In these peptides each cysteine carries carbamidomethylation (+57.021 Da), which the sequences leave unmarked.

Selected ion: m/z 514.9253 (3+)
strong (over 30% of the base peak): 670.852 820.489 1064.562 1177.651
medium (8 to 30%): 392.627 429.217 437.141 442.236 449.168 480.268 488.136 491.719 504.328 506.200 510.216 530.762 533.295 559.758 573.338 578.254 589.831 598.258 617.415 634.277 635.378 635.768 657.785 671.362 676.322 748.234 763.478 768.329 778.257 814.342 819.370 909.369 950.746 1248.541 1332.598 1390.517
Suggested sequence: DSYLDEGFILDKK
Certainty: likely
Not ruled out: DSYLDEGFLLDKK [unlikely]
The sequence fits with Ile and with Leu.
Fragment assignments (top candidate): 1064.562: y9, 820.489: y7, 1177.651: y10, 670.852: y11^2, 909.369: b8-H2O, 449.168: internal DEGF, 763.478: y6

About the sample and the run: Biological source: Phytophthora nicotianae. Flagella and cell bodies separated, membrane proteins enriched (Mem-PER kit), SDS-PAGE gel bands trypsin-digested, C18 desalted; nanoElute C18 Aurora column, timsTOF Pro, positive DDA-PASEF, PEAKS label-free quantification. Digestion protease: trypsin. What were the spectra measured on? timsTOF Pro.